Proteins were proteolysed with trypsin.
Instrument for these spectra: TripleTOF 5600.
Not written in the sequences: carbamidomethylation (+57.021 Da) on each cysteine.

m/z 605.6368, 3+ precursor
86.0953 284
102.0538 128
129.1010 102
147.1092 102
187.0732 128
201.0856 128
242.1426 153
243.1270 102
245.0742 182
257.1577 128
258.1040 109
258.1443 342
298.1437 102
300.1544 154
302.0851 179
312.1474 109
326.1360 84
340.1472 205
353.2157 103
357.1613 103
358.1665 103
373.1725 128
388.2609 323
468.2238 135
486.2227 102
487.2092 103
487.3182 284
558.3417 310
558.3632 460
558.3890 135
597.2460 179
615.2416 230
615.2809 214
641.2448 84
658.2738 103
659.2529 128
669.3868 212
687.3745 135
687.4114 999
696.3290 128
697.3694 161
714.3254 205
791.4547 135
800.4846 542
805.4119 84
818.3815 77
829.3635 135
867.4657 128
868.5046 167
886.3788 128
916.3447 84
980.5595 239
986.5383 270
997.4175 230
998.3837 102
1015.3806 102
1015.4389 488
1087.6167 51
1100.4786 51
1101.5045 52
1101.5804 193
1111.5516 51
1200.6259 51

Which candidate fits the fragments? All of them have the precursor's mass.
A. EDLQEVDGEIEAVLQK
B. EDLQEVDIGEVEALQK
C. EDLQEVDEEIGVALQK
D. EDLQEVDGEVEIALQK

The peptide is EDLQEVDGEIEAVLQK (A).

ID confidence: 0.99
Ions assigned: imm(L/I) 86.0953 | a1+ 102.0538 | y1-H2O+ 129.1010 | internal GE 187.0732 | internal EA 201.0856 | b2+ 245.0742 | y2-NH3+ 258.1443 | internal GEI 300.1544 | b3-H2O+ 340.1472 | b3+ 358.1665 | y3+ 388.2609 | b4+ 486.2227 | y4+ 487.3182 | y5+ 558.3632 | b5-H2O+ 597.2460 | y6-H2O+ 669.3868 | y6+ 687.4114 | b6-H2O+ 696.3290 | b6+ 714.3254 | y7+ 800.4846 | b7+ 829.3635 | b8+ 886.3788 | y9+ 986.5383 | b9-H2O+ 997.4175 | b9-NH3+ 998.3837 | b9+ 1015.4389 | y10+ 1101.5804 | y11+ 1200.6259